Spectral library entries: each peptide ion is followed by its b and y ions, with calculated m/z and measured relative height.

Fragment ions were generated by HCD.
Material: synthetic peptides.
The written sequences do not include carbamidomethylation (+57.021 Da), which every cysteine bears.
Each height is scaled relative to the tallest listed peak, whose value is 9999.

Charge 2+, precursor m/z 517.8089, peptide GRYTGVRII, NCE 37
132.10 1999 y1 / 214.13 2856 b2 / 245.19 1142 y2
268.13 286 b5^2+ / 317.67 857 b6^2+ / 377.19 286 b3
395.72 9711 b7^2+ / 401.29 1142 y3 / 452.26 857 b8^2+
478.24 1142 b4 / 489.30 571 y8^2+ / 500.36 571 y4
535.26 4284 b5 / 557.38 6284 y5 / 634.33 4284 b6
658.42 8285 y6 / 821.49 9999 y7

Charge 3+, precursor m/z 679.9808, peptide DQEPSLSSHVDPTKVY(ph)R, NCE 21
244.09 1899 b2 / 373.14 1999 b3 / 422.21 500 y6^2+
670.30 200 b6 / 684.82 300 y11^2+ / 784.88 300 y13^2+
833.40 9999 y14^2+ / 897.92 2300 y15^2+

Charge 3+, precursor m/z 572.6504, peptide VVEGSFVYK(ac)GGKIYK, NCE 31
147.11 2500 y1 / 199.14 4799 b2 / 310.18 2400 y2
418.26 500 y7^2+ / 423.26 1200 y3 / 499.79 2300 y8^2+
549.32 1500 y9^2+ / 551.36 500 y4 / 608.38 300 y5
622.86 1300 y10^2+ / 665.40 6298 y6 / 666.37 1300 y11^2+
694.88 4599 y12^2+ / 759.40 7997 y13^2+ / 808.94 3200 y14^2+
835.50 4699 y7 / 998.57 9999 y8 / 1097.64 3701 y9
1244.70 1100 y10

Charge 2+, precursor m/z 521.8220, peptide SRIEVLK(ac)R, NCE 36
175.12 7597 y1 / 244.14 2400 b2 / 345.22 1200 y2
357.22 400 b3 / 400.26 200 y6^2+ / 458.31 2600 y3
478.31 900 y7^2+ / 486.27 4099 b4 / 557.38 6201 y4
585.34 3701 b5 / 686.42 8300 y5 / 698.42 6298 b6
799.50 9999 y6 / 868.53 3601 b7

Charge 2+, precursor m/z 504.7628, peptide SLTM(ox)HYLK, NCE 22
147.11 2400 y1 / 201.12 3501 b2 / 260.20 1300 y2
302.17 600 b3 / 404.70 4599 y6^2+ / 423.26 1000 y3
461.25 1899 y7^2+ / 560.32 1100 y4 / 586.27 800 b5
707.35 1500 y5 / 749.33 1200 b6 / 808.40 9999 y6
862.41 3200 b7

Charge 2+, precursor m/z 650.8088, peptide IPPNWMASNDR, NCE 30
175.12 300 y1 / 211.14 700 b2 / 491.22 200 y4
545.74 800 y9^2+ / 562.26 400 y5 / 594.27 9999 y10^2+
693.30 600 y6 / 879.38 500 y7 / 993.42 400 y8
1090.47 3401 y9

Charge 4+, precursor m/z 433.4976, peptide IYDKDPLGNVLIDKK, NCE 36
138.11 227 y2^2+ / 147.11 2842 y1 / 252.16 227 y4^2+
275.21 9999 y2 / 277.15 909 b2 / 308.71 227 y5^2+
318.16 114 b5^2+ / 366.68 227 b6^2+ / 390.23 5683 y3
392.18 341 b3 / 443.77 227 y8^2+ / 503.32 7499 y4
508.76 114 b9^2+ / 520.28 227 b4 / 548.84 227 y10^2+
616.40 5112 y5 / 635.30 1704 b5 / 715.47 795 y6
732.36 795 b6 / 829.51 341 y7 / 845.44 227 b7
902.46 795 b8 / 1016.50 909 b9 / 1096.67 341 y10
1211.70 114 y11

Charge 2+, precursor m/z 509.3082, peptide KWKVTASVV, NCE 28
118.09 5698 y1 / 217.15 5497 y2 / 315.18 800 b2
357.72 1100 b6^2+ / 401.23 3601 b7^2+ / 443.28 800 b3
450.77 8998 b8^2+ / 542.34 2300 b4 / 703.43 1999 y7
714.43 3501 b6 / 801.46 9999 b7 / 889.51 3701 y8
900.53 6699 b8

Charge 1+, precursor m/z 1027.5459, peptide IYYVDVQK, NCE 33
147.11 700 y1 / 275.17 3100 y2 / 277.15 9999 b2
374.24 3701 y3 / 440.22 7201 b3 / 489.27 5200 y4
539.29 1200 b4 / 588.34 2900 y5 / 654.31 5097 b5
751.40 2600 y6 / 753.38 1100 b6 / 881.44 300 b7
914.46 900 y7

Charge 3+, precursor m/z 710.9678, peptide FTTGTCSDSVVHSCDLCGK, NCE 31
147.11 1789 y1 / 204.13 4421 y2 / 249.12 6630 b2
364.16 5156 y3 / 477.25 4316 y4 / 488.70 3474 y8^2+
538.24 1684 y9^2+ / 587.77 211 y10^2+ / 592.28 1368 y5
631.29 2527 y11^2+ / 688.80 2527 y12^2+ / 732.32 6210 y13^2+
752.31 2632 y6 / 812.33 8212 y14^2+ / 839.34 8525 y7
862.86 4106 y15^2+ / 891.37 9262 y16^2+ / 941.89 9052 y17^2+
976.40 9999 y8 / 992.41 2315 y18^2+ / 1075.47 4946 y9
1174.53 632 y10 / 1261.57 1684 y11 / 1376.59 316 y12
1463.63 842 y13

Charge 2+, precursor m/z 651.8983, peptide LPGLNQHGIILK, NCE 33
147.11 4599 y1 / 211.14 1400 b2 / 260.20 2700 y2
268.17 1400 b3 / 373.28 1000 y3 / 409.22 2900 b8^2+
465.76 4199 b9^2+ / 518.32 700 y9^2+ / 522.30 1300 b10^2+
543.39 900 y5 / 546.83 1200 y10^2+ / 595.36 9999 y11^2+
623.35 400 b6 / 680.45 900 y6 / 760.41 400 b7
817.43 1400 b8 / 922.55 1500 y8 / 930.52 2199 b9
1035.63 400 y9 / 1043.60 1700 b10 / 1092.65 2400 y10
1156.68 500 b11 / 1189.71 500 y11

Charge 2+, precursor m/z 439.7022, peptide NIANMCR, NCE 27
175.12 400 y1 / 228.13 1700 b2 / 299.17 300 b3
335.15 200 y2 / 466.19 400 y3 / 580.23 1999 y4
651.27 9999 y5 / 764.35 200 y6